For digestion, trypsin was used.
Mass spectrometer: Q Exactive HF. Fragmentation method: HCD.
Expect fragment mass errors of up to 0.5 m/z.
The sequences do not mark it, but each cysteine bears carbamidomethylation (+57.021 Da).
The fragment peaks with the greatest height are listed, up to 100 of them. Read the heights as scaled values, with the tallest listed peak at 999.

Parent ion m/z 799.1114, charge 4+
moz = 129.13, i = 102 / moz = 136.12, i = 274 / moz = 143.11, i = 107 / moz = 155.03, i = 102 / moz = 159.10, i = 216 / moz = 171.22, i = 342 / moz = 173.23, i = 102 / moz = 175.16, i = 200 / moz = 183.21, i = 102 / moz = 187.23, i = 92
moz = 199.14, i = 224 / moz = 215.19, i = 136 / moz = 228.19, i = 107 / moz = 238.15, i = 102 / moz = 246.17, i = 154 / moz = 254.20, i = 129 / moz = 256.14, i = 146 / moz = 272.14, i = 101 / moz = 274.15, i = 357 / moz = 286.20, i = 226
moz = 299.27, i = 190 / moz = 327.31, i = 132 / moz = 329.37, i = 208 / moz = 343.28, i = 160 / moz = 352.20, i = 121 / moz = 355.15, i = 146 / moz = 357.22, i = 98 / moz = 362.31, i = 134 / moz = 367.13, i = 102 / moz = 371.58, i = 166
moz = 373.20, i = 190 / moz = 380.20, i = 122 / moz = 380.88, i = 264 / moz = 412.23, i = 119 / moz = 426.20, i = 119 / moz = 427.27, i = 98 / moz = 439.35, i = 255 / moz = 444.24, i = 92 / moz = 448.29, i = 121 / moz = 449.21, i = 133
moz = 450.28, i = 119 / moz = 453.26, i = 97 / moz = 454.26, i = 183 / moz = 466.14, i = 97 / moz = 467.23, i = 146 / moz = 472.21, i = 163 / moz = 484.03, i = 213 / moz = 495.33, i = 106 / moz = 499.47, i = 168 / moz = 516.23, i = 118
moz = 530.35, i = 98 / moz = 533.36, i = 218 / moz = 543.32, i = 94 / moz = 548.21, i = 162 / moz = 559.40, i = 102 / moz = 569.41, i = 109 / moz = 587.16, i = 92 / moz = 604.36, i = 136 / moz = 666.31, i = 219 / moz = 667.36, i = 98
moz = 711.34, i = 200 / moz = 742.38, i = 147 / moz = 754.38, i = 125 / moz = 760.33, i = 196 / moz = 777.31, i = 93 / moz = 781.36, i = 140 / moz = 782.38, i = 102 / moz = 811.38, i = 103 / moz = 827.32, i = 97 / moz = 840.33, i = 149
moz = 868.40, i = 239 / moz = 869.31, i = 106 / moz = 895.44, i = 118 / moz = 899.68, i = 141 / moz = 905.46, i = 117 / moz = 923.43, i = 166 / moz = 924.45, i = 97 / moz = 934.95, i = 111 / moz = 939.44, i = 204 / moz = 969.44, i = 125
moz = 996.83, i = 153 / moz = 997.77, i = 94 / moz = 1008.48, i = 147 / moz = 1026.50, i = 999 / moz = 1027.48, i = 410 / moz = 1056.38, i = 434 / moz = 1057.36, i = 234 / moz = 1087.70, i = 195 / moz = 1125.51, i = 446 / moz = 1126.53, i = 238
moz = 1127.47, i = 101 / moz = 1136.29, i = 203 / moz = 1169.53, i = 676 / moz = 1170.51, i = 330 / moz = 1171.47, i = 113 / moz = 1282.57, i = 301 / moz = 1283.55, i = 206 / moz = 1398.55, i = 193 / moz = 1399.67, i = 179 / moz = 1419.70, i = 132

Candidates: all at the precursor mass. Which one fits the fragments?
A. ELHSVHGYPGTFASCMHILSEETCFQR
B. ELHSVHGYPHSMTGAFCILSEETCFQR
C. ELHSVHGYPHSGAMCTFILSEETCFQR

A, i.e. ELHSVHGYPGTFASCMHILSEETCFQR. The counts of b and y ions that match are 25 for A, 18 for B and 18 for C.

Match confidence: 0.99
Identified fragments:
136.12	imm(Y)
175.16	y1
215.19	a2
352.20	a3 or b6^2+
380.20	b3
380.88	b7^2+
449.21	b4-H2O
467.23	b4
548.21	b5-H2O
711.34	y5
760.33	b7
840.33	y6
899.68	y14^2+
905.46	b8-H2O
923.43	b8
924.45	b8 isotope
934.95	y15^2+
969.44	y7
1008.48	y16^2+
1056.38	y8
1057.36	y8 isotope
1087.70	y18^2+
1136.29	y19^2+
1169.53	y9
1170.51	y9 isotope
1282.57	y10
1283.55	y10 isotope
1419.70	y11